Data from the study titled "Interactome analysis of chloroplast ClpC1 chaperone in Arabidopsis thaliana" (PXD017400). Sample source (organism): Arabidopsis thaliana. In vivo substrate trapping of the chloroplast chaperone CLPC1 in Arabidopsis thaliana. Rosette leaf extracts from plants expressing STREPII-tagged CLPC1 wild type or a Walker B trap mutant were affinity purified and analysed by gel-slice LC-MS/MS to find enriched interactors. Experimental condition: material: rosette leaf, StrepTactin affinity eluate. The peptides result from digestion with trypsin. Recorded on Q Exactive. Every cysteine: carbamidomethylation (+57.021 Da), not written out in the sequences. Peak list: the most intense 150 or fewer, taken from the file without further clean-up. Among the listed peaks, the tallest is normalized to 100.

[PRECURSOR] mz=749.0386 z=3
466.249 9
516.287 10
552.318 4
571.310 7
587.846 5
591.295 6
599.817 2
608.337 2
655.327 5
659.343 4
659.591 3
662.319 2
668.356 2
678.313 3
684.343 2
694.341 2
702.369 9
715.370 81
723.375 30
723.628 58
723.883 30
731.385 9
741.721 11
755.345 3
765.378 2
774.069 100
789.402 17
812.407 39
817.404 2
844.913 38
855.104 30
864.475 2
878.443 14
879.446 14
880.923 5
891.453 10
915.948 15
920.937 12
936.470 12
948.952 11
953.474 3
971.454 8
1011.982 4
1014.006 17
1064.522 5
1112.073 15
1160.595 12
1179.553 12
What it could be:
#1 [Formyl]-LTGKHETASIDQFSWGVANR: 20%
#2 LT[Formyl]GKHETASIDQFSWGVANR: 10%
Positional isomers that this scan does not fully resolve.
Explained peaks under the best match: 516.29 is y5, 702.37 is y6, 789.40 is y7, 936.47 is y8, 1064.52 is y9, 1179.55 is y10, 694.34 is b6, 953.47 is b9, 591.30 is b11++, 655.33 is b12++